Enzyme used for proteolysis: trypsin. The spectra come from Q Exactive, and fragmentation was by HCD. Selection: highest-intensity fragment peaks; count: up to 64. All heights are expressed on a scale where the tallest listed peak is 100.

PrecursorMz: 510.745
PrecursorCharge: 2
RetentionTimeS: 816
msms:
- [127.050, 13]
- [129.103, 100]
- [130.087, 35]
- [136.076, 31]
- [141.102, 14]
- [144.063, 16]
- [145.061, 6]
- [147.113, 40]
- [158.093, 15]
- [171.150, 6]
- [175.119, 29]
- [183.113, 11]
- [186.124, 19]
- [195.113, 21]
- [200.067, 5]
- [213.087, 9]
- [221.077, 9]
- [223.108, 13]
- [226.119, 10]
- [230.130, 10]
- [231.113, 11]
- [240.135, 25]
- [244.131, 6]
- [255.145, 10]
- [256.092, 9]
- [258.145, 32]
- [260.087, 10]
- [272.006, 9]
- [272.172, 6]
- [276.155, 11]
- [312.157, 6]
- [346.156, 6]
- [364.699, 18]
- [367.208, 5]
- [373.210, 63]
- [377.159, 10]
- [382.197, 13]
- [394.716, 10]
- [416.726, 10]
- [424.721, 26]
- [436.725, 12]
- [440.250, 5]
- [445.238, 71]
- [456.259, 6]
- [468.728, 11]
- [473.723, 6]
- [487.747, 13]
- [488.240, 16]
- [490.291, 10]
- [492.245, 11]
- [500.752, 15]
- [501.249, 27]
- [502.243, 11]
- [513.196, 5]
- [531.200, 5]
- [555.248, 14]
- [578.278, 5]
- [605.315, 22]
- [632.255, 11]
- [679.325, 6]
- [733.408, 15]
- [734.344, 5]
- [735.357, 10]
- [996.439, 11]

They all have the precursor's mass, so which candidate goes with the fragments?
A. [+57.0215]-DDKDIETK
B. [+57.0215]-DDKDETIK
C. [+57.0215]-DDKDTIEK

Answer: C
Matches (b and y ions) = 7 for A, 7 for B and 9 for C.

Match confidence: good
Annotated peaks: 129.103 -> y1-H2O; 130.087 -> y1-NH3; 145.061 -> a1; 147.113 -> y1; 258.145 -> y2-H2O; 260.087 -> a2; 276.155 -> y2; 367.208 -> y6++; 424.721 -> y7++; 490.291 -> y4; 513.196 -> b4-H2O; 531.200 -> b4; 605.315 -> y5; 632.255 -> b5; 733.408 -> y6